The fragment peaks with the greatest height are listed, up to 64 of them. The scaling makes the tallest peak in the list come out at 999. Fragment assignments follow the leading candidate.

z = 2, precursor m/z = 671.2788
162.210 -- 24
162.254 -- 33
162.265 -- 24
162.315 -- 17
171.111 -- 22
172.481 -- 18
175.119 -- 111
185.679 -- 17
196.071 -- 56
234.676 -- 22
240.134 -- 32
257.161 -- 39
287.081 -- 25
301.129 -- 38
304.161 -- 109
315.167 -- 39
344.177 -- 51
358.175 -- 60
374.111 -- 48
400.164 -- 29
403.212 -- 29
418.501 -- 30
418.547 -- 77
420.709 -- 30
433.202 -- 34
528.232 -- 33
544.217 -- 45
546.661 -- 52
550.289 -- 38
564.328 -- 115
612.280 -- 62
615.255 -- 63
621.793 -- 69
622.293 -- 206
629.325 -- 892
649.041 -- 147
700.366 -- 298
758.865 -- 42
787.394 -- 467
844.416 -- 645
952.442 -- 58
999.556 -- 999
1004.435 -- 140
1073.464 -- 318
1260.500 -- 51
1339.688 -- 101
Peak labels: [(175.119, "y1 +R"), (304.161, "y2 +E"), (433.202, "y3 +E"), (629.325, "y5 +PV"), (700.366, "y6 +A"), (787.394, "y7 +S"), (844.416, "y8 +G"), (171.111, "b2 +GL"), (1073.464, "y10-H3PO4"), (240.134, "b3-H3PO4"), (400.164, "b4-H3PO4"), (544.217, "b6-H3PO4"), (615.255, "b7-H3PO4"), (622.293, "precursor-H3PO4^2+")]
Top candidate: GLS[Phospho]C[Carbamidomethyl]GSAPVEER
Conf.: 0.99
Modifications: phosphorylation on S3 and carbamidomethylation on C4
Formula: C50H85N16O23PS
Calculated monoisotopic mass: 1340.5432 Da
Cleavages seen: 8 of 11
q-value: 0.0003

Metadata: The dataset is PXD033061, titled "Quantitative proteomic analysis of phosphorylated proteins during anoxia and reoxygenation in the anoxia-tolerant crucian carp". Taxon: Carassius carassius. Brain tissue lysed, acetone-precipitated, reduced, alkylated and trypsin-digested; phosphopeptides enriched on TiO2; nano-LC C18 50 cm, 180 min gradient; Q Exactive data-dependent top-10 HCD, label-free quantitation. Recorded for this sample: material: brain; extract: phosphopeptides (TiO2 enrichment). Digestion was done with trypsin. Run on Q Exactive.